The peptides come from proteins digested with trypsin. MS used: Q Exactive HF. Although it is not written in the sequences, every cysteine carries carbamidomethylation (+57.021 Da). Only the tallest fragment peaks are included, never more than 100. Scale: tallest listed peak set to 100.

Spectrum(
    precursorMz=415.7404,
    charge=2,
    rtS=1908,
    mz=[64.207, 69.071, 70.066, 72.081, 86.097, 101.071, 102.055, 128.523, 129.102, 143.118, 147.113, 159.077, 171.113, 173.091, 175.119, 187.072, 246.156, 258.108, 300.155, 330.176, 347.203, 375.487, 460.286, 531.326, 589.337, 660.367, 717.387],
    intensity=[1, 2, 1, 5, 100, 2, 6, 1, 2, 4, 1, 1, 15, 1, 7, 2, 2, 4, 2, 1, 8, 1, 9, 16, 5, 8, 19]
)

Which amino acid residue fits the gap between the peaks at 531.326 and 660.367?
gap=129.041; residue=glutamate (E); residue mass=129.043

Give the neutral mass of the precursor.
That works out to 829.466 Da: (m/z − 1.00728) × 2.

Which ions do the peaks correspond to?
ion	m/z
immonium L/I	86.097
y7	717.387
y5	531.326
b2	171.113
y4	460.286
y3	347.203
y6	660.367
y1	175.119
immonium E	102.055
a2	143.118
int(GEA)	258.108
int(GE)	187.072
b3	300.155
y2	246.156
y3-NH3	330.176
int(GE-CO)	159.077
int(TA)	173.091

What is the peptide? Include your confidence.
IGEALTAR (secure)

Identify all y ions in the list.
y1, y2, y3, y4, y5, y6 and y7.

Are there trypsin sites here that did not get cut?
There are none.

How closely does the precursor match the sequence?
Calculated m/z: 415.7402; error: +0.6 ppm.